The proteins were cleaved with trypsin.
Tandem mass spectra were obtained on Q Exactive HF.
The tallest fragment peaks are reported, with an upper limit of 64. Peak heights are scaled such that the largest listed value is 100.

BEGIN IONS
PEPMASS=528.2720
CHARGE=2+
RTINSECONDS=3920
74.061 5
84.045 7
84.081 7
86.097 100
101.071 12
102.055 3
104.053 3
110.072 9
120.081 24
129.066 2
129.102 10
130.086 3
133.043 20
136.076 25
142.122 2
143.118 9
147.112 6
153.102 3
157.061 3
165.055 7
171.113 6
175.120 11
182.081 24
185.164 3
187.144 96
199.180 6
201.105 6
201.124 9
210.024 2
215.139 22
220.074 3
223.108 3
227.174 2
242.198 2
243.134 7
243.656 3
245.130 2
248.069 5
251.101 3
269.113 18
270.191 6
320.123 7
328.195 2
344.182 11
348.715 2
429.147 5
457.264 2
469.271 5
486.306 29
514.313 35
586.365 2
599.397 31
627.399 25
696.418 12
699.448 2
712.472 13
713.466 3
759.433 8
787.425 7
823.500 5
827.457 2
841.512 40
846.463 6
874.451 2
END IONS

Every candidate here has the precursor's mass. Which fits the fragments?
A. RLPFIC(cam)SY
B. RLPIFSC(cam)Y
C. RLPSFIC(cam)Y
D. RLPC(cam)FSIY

Candidate A: RLPFIC(cam)SY. b and y ions matched in the spectrum: 8 for A, 5 for B, 3 for C and 3 for D.

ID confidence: confident
Fragment assignments: 86.10 -> immonium L/I; 120.08 -> immonium F; 133.04 -> immonium C(cam); 136.08 -> immonium Y; 182.08 -> y(1); 242.20 -> a(2); 251.10 -> y(2)-H2O; 269.11 -> y(2); 270.19 -> b(2); 429.15 -> y(3); 514.31 -> b(4); 627.40 -> b(5); 759.43 -> a(6); 787.43 -> b(6); 846.46 -> a(7); 874.45 -> b(7)